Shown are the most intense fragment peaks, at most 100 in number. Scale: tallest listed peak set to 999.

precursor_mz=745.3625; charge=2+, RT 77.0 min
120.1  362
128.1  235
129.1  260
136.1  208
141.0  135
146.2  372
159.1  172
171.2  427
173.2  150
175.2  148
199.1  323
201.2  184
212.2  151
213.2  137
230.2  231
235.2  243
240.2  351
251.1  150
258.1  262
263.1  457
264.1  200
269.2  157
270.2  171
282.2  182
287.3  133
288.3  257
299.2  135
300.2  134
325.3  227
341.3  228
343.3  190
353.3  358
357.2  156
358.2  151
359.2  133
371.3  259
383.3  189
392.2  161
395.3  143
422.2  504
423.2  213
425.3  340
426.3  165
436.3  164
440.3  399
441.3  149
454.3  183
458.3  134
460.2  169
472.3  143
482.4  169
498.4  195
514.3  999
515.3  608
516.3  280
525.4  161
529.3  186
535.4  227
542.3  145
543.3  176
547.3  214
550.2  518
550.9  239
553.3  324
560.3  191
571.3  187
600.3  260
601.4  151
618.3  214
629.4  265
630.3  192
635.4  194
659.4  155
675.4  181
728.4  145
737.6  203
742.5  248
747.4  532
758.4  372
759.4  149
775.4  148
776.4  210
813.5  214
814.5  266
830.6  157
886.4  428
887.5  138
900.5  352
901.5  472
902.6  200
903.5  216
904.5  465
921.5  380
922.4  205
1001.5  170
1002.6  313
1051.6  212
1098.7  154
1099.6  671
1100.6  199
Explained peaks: [(175.2, "y1"), (288.3, "y2"), (514.3, "y4"), (629.4, "y5"), (742.5, "y6"), (813.5, "y7"), (900.5, "y8"), (1001.5, "y9"), (1098.7, "y10"), (550.2, "y10++"), (263.1, "b2"), (392.2, "b3"), (270.2, "y2-H2O"), (235.2, "a2")]
Putative IDs:
1. FDEPTSALDPELR, probability 0.99
Elemental formula: C65H100N16O24
Calculated mass: 1488.7096 Da
Precursor error: +0.5 ppm
Bonds covered: 10 of 12
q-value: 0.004
Specificity: one end was not made by the enzyme
Residues whose order the peaks leave open: F1-D2, P10-E11

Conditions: Cleaved with trypsin. Instrument: Orbitrap Fusion, HCD. Expect fragment mass errors of up to 0.5 m/z.